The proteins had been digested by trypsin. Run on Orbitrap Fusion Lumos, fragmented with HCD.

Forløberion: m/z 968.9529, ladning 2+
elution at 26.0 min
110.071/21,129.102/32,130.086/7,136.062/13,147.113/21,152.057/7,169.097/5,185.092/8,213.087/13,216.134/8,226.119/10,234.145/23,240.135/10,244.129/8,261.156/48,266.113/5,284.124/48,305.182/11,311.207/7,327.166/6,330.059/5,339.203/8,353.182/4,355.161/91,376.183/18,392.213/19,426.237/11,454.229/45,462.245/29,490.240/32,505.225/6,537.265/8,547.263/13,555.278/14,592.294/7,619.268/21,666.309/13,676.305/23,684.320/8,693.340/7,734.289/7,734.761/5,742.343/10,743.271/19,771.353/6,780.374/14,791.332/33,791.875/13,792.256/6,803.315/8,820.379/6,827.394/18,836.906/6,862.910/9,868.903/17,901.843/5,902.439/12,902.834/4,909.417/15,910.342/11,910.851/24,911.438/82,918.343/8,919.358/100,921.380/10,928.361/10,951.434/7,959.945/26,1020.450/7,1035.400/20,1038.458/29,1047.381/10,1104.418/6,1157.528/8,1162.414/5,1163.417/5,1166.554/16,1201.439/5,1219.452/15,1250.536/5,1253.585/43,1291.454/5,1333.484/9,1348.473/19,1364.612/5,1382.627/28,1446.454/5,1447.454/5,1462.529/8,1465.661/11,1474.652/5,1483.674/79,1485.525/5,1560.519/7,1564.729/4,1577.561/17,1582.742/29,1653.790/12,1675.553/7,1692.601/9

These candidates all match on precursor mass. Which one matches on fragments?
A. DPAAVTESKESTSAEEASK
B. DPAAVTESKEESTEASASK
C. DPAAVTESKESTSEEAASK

B
Per candidate, the matched b and y ions number 23 for A, 29 for B and 23 for C.

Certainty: near certain, 99%
Assignments:
  129.102 y1-H2O
  130.086 y1-NH3
  147.113 y1
  169.097 internal PA
  185.092 a2
  213.087 b2
  216.134 y2-H2O
  234.145 y2
  240.135 internal PAA
  266.113 b3-H2O
  284.124 b3
  305.182 y3
  327.166 a4
  339.203 internal PAAV
  355.161 b4
  392.213 y4
  426.237 a5
  454.229 b5
  537.265 b6-H2O
  555.278 b6
  592.294 y6
  666.309 b7-H2O
  684.320 b7
  693.340 y7
  742.343 y14^2+
  771.353 b8
  780.374 y8
  791.875 y15^2+
  827.394 y16^2+
  862.910 y17^2+
  902.439 y18-H2O^2+
  909.417 y9
  911.438 y18^2+
  959.945 precursor-H2O^2+
  1020.450 y10-H2O
  1038.458 y10
  1157.528 b11
  1166.554 y11
  1253.585 y12
  1364.612 y13-H2O
  1382.627 y13
  1465.661 y14-H2O
  1474.652 b14
  1483.674 y14
  1564.729 y15-H2O
  1582.742 y15
  1653.790 y16